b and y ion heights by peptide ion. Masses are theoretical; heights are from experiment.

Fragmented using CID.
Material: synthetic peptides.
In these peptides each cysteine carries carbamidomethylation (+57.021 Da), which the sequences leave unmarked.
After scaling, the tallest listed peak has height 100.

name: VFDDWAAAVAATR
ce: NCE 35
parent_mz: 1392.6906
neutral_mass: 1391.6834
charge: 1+
mz;Relative %;annotation
659.383;1.0;y7+
730.421;2.0;y8+
876.389;3.0;b8+
916.500;100.0;y9+
975.457;1.0;b9+
1031.527;48.0;y10+
1146.554;3.0;y11+
1293.622;1.0;y12+
//

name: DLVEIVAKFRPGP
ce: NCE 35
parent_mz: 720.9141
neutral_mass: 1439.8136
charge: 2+
mz;Relative %;annotation
229.118;11.0;b2+
328.187;12.0;b3+
426.246;41.0;y4+
436.261;3.0;y8++
457.229;32.0;b4+
492.803;14.0;y9++
557.324;14.0;y10++
570.313;27.0;b5+
573.314;100.0;y5+
586.345;26.0;b10++
606.859;27.0;y11++
634.872;1.0;b11++
663.401;19.0;y12++
669.382;20.0;b6+
701.409;42.0;y6+
740.419;15.0;b7+
772.446;69.0;y7+
868.514;3.0;b8+
871.515;73.0;y8+
984.599;25.0;y9+
1015.582;19.0;b9+
1113.641;22.0;y10+
1212.710;3.0;y11+
//

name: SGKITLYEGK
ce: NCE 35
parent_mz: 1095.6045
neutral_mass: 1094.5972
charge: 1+
mz;Relative %;annotation
333.177;2.0;y3+
386.240;5.0;b4+
487.287;10.0;b5+
496.240;25.0;y4+
600.372;41.0;b6+
609.324;25.0;y5+
710.372;52.0;y6+
763.435;70.0;b7+
823.456;23.0;y7+
892.477;100.0;b8+
949.499;37.0;b9+
951.551;13.0;y8+
1008.572;3.0;y9+
//

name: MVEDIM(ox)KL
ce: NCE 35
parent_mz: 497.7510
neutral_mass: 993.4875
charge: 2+
mz;Relative %;annotation
231.116;29.0;b2+
260.197;7.0;y2+
260.662;2.0;y4++
360.159;7.0;b3+
382.697;2.0;y6++
407.232;9.0;y3+
432.231;29.0;y7++
475.186;36.0;b4+
520.316;6.0;y4+
588.270;5.0;b5+
635.343;16.0;y5+
735.305;12.0;b6+
764.386;100.0;y6+
863.454;23.0;y7+
//

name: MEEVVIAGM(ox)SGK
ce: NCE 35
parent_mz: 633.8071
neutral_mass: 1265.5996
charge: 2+
mz;Relative %;annotation
204.134;2.0;y2+
261.090;18.0;b2+
291.166;7.0;y3+
340.176;1.0;y7++
390.133;27.0;b3+
438.202;10.0;y4+
439.244;4.0;y9++
489.201;43.0;b4+
495.223;100.0;y5+
503.766;4.0;y10++
566.260;73.0;y6+
568.287;5.0;y11++
588.270;55.0;b5+
679.344;92.0;y7+
701.354;42.0;b6+
772.391;59.0;b7+
778.413;77.0;y8+
829.412;8.0;b8+
877.481;19.0;y9+
976.448;13.0;b9+
1006.524;31.0;y10+
1063.480;5.0;b10+
1120.501;4.0;b11+
1135.566;3.0;y11+
//

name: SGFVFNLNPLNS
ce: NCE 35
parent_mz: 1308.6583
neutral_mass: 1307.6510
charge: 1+
mz;Relative %;annotation
391.198;5.1;b4+
430.230;10.3;y4+
538.266;6.4;b5+
544.273;14.1;y5+
652.309;7.7;b6+
657.357;1.3;y6+
765.393;20.5;b7+
771.400;5.1;y7+
879.436;100.0;b8+
918.468;23.1;y8+
976.489;3.8;b9+
1017.536;3.8;y9+
1089.573;53.9;b10+
1164.605;5.1;y10+
1203.616;97.4;b11+
1221.626;2.6;y11+
//

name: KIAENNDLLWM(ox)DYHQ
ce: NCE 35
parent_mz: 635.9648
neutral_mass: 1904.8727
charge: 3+
mz;Relative %;annotation
242.186;2.0;b2+
284.135;12.0;y2+
313.223;3.0;b3+
355.134;5.0;y5++
393.193;5.0;b7++
442.266;7.0;b4+
447.199;11.0;y3+
448.174;100.0;y6++
449.735;17.0;b8++
504.716;43.0;y7++
506.277;22.0;b9++
556.309;4.0;b5+
561.258;9.0;y8++
562.226;36.0;y4+
599.317;34.0;b10++
618.771;11.0;y9++
670.352;2.0;b6+
672.834;19.0;b11++
709.261;62.0;y5+
730.348;16.0;b12++
732.814;4.0;y11++
785.379;16.0;b7+
797.336;2.0;y12++
811.880;33.0;b13++
832.854;3.0;y13++
880.409;40.0;b14++
889.396;5.0;y14++
895.340;98.0;y6+
898.463;47.0;b8+
1008.424;22.0;y7+
1011.547;50.0;b9+
1121.508;1.0;y8+
1197.626;2.0;b10+
//

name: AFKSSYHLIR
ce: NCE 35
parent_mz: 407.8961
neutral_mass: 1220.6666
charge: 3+
mz;Relative %;annotation
175.119;7.0;y1+
219.113;10.0;b2+
261.140;1.0;b5++
269.677;24.0;y4++
288.203;16.0;y2+
347.208;1.0;b3+
351.208;7.0;y5++
394.724;5.0;y6++
401.287;49.0;y3+
411.201;3.0;b7++
434.240;1.0;b4+
438.240;52.0;y7++
467.743;5.0;b8++
502.288;100.0;y8++
521.272;2.0;b5+
524.285;1.0;b9++
538.346;13.0;y4+
575.822;19.0;y9++
684.335;8.0;b6+
701.409;4.0;y5+
788.441;4.0;y6+
875.473;10.0;y7+
//

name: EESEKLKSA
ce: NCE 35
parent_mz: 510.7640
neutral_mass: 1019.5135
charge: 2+
mz;Relative %;annotation
177.087;10.5;y2+
305.182;3.2;y3+
338.205;2.1;y6++
381.721;12.6;y7++
418.266;7.4;y4+
422.724;5.3;b7++
446.243;5.3;y8++
466.240;100.0;b8++
475.167;33.7;b4+
546.361;7.4;y5+
603.262;4.2;b5+
675.404;5.3;y6+
716.346;6.3;b6+
762.436;2.1;y7+
844.441;12.6;b7+
931.473;2.1;b8+
//